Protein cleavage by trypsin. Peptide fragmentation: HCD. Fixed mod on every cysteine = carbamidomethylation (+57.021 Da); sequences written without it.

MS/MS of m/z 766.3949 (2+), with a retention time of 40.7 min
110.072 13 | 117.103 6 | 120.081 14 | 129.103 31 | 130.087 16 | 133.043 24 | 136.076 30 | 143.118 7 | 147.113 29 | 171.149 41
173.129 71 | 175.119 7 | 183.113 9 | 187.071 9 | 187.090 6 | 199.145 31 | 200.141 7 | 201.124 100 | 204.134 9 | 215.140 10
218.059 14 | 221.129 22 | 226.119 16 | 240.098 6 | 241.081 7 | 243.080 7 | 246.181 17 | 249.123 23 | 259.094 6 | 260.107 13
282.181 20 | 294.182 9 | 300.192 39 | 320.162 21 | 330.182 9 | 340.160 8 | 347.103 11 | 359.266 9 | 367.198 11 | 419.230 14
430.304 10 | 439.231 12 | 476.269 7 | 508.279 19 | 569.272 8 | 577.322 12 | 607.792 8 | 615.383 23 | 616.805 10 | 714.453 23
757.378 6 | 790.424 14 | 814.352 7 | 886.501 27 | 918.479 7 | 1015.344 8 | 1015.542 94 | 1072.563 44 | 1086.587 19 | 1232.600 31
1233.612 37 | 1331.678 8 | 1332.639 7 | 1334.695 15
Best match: SLVCGEGDVGQALVK
Reliability: almost certain
PTMs: only the fixed ones
Elemental formula: C64H110N18O23S
Calculated monoisotopic mass: 1530.7712 Da
Mass error: +2.6 ppm
Bond coverage: 11 of 14
Explained peaks:
- y1, 147.11
- y2, 246.18
- y3, 359.27
- y4, 430.30
- y6, 615.38
- y7, 714.45
- y9, 886.50
- y10, 1015.54
- y10 2+, 508.28
- y11, 1072.56
- y12, 1232.60
- y12 2+, 616.81
- y13, 1331.68
- b2, 201.12
- b3, 300.19
- y1-H2O, 129.10
- y1-NH3, 130.09
- y12-H2O 2+, 607.79
- b2-H2O, 183.11
- b3-H2O, 282.18
- a2, 173.13
- int GE, 187.07
- int CG, 218.06
- int VC, 260.11
- int CGE, 347.10
- imm. C(cam), 133.04
- y12 M+1, 1233.61